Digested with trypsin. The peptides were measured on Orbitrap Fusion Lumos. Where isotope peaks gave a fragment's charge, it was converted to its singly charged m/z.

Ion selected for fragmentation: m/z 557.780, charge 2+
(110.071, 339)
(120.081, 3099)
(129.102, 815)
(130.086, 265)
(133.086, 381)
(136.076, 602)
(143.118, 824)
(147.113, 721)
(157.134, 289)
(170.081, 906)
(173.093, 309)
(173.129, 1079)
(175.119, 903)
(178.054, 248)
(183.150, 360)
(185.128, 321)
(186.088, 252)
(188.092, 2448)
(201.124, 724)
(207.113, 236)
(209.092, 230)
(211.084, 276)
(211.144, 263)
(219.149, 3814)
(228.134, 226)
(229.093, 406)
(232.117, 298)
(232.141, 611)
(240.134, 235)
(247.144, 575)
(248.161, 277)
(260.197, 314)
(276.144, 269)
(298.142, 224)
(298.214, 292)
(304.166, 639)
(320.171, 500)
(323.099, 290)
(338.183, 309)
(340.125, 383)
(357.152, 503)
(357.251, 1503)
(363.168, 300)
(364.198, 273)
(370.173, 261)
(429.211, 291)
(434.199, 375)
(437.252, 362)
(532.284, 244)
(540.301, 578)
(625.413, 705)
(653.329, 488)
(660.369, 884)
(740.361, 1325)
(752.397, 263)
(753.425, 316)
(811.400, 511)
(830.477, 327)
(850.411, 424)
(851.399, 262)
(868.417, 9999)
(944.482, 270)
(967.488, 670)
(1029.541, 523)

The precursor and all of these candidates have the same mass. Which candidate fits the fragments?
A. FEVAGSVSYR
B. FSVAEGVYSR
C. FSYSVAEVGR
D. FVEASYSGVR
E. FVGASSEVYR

Candidate E. How many b and y ions match? 3 for A, 2 for B, 3 for C, 4 for D and 10 for E.

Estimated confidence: 99%
Annotated peaks:
868.417 y8
219.149 a2
120.081 F immonium
740.361 y6
175.119 y1
967.488 y9
304.166 b3
136.076 Y immonium
247.144 b2
811.400 y7
320.171 y2-H2O
653.329 y5
850.411 y8-H2O
437.252 y3
338.183 y2
851.399 y8-NH3
228.134 VGA internal